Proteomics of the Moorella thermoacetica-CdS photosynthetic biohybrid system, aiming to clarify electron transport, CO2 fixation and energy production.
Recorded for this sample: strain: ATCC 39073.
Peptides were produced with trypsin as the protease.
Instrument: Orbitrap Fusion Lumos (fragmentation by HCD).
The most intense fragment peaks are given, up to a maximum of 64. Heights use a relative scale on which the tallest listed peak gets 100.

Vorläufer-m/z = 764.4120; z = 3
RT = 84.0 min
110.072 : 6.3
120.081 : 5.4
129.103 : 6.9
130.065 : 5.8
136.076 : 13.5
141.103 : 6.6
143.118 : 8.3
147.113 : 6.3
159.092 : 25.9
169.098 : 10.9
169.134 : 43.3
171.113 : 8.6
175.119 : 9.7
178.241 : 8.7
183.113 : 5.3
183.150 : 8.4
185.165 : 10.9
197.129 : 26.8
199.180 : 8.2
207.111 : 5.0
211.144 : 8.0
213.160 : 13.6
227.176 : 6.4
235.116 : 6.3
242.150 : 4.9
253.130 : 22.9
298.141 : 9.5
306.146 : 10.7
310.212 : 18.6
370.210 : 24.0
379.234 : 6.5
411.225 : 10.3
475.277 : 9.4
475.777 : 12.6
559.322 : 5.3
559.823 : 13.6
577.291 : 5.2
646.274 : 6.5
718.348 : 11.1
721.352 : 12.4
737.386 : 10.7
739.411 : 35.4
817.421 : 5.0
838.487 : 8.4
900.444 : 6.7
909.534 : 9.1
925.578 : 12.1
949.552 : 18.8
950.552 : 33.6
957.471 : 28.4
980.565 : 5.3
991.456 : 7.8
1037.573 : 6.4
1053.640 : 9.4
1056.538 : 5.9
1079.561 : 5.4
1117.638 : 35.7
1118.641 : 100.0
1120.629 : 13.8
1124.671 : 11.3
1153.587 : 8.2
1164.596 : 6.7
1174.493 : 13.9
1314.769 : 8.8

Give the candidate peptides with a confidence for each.
* ILFIHDVAAGTPVGYGGDYVVK: high

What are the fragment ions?
110.072 (imm(H)), 120.081 (imm(F)), 129.103 (y1-H2O), 136.076 (imm(Y)), 147.113 (y1), 199.180 (a2), 227.176 (b2), 242.150 (int VAA), 370.210 (b6(2+)), 577.291 (y11(2+)), 737.386 (y7), 739.411 (b6), 838.487 (b7), 900.444 (y8), 909.534 (b8), 957.471 (y9), 980.565 (b9), 1037.573 (b10), 1056.538 (y10), 1120.629 (b11-H2O), 1153.587 (y11)

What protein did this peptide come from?
Alanine racemase (Moth_2407, Q2RFV0), residues 255 to 276 (other genes whose proteins hold it: 1).